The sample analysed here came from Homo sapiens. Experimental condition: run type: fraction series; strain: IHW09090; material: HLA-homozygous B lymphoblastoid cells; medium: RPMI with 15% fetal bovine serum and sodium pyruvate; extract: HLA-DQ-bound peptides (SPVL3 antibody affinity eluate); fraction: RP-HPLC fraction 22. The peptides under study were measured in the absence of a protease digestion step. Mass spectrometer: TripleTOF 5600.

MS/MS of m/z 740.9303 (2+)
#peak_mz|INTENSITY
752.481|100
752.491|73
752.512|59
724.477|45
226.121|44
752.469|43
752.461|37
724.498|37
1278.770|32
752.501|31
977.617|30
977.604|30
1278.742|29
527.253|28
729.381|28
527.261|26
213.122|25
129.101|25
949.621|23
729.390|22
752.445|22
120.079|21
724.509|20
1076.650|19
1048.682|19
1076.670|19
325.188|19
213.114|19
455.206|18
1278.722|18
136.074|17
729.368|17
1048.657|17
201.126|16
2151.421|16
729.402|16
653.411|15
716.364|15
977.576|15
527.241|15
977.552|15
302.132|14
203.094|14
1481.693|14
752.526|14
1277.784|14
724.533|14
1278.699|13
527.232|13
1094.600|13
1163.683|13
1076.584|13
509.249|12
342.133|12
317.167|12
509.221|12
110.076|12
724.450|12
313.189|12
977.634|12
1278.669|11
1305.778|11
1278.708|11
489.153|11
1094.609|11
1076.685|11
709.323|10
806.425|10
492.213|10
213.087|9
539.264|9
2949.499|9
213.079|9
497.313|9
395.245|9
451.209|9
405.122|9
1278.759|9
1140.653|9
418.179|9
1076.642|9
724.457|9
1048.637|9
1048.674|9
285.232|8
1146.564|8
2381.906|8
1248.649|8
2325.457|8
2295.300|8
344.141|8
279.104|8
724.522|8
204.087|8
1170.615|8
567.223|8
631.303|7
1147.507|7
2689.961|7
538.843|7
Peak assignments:
m/z 497.313: b5
m/z 538.843: b11++
m/z 653.411: b7
m/z 729.381: y7
m/z 752.481: b8
m/z 977.576: b10
m/z 1076.650: b11
m/z 1140.653: y11
m/z 1163.683: b12
m/z 1278.722: b13
Top hit: LAGVRVGVPQVSDLA
Reliability: 0.90
Elemental formula: C65H113N19O20
Calculated monoisotopic mass: 1479.8409 Da
Cleavages seen: 8 of 14
From protein: Acetylcholinesterase (ACHE, P22303)
Residues: 391-405
Precursor neutral mass: 1479.846 Da
Order taken from the database: L1-V4, V6-G7, P9-Q10, L14-A15